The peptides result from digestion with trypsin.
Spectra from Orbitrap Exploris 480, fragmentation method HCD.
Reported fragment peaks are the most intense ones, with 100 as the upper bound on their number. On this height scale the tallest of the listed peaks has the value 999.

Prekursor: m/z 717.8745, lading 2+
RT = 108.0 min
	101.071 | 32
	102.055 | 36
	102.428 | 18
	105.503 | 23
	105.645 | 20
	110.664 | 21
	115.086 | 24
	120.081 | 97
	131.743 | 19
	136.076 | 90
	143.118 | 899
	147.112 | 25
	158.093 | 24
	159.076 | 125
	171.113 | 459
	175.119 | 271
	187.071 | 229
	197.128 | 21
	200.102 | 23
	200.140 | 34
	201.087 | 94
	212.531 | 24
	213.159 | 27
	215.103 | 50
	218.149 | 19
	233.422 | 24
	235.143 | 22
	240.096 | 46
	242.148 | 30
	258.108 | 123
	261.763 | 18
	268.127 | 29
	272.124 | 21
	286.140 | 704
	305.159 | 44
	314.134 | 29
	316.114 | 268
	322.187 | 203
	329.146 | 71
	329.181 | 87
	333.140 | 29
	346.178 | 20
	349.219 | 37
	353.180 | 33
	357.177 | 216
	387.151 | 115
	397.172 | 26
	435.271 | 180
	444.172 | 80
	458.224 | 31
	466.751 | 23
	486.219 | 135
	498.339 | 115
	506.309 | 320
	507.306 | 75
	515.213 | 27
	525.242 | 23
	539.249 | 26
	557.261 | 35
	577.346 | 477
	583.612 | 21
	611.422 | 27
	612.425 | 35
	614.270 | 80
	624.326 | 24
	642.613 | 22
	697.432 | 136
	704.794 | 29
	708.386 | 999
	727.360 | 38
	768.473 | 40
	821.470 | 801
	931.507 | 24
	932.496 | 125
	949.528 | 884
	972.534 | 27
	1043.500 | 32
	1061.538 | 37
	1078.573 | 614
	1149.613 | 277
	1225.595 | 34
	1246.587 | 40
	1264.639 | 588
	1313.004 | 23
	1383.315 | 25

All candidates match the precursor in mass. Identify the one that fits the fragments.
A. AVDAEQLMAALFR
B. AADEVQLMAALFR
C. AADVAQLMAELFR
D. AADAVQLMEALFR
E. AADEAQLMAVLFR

AVDAEQLMAALFR, candidate A. Ion matches (b and y): 16 for A, 13 for B, 6 for C, 6 for D and 5 for E.

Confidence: near certain
Ion assignments:
101.071,immonium Q
102.055,immonium E
120.081,immonium F
143.118,a2
158.093,y1-NH3
159.076,DA-CO internal
171.113,b2
175.119,y1
187.071,DA internal
201.087,AE internal
215.103,VD internal
240.096,EQ-H2O internal
242.148,QL internal
258.108,EQ internal
268.127,b3-H2O
286.140,b3
305.159,y2-NH3
316.114,DAE internal
322.187,y2
329.146,AEQ internal
329.181,a4
357.177,b4
435.271,y3
444.172,DAEQ internal
458.224,a5
466.751,y8-NH3++
486.219,b5
506.309,y4
577.346,y5
708.386,y6
727.360,b7
821.470,y7
932.496,y8-NH3
949.528,y8
1061.538,y9-NH3
1078.573,y9
1149.613,y10
1264.639,y11